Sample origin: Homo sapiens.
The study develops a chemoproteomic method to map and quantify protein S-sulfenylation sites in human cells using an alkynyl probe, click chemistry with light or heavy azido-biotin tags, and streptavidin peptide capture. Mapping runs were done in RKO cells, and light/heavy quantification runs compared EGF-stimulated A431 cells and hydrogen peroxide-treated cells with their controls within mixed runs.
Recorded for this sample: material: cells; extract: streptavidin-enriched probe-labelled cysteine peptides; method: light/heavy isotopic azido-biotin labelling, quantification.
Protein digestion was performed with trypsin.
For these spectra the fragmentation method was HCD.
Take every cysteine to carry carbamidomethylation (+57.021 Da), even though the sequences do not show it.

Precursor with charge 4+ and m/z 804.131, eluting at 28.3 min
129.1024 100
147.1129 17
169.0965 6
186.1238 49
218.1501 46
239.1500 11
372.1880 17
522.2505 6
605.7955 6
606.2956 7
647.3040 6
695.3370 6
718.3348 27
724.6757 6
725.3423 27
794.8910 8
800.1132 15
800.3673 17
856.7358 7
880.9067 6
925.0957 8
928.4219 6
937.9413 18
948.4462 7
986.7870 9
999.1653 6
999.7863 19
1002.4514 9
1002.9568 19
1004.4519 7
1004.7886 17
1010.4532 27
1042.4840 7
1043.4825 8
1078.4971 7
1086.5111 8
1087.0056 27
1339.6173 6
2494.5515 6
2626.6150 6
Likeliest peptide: GKADAGKEGNNPAENGDAKTDQAQKAEGAGDAK 0.90
Modified residues: none
Elemental formula: C128H209N43O54
Matched intensity: 64%
Source protein: Non-histone chromosomal protein HMG-17 (HMGN2, P05204)
Location: 58-90
Observed mass: 3212.495 Da
Peak assignments: 147.1129 -> y1; 218.1501 -> y2; 647.3040 -> y7; 718.3348 -> y8; 695.3370 -> y14^2+; 794.8910 -> y16^2+; 880.9067 -> y18^2+; 937.9413 -> y19^2+; 1002.4514 -> y20^2+; 1086.5111 -> y22^2+; 724.6757 -> y22^3+; 186.1238 -> b2; 372.1880 -> b4; 1042.4840 -> b11; 605.7955 -> b13^2+; 1339.6173 -> b14; 129.1024 -> y1-H2O; 169.0965 -> b2-NH3; 239.1500 -> b3-H2O; 606.2956 -> b13^2+ M+1; 1002.9568 -> y20^2+ M+1; 1043.4825 -> b11 M+1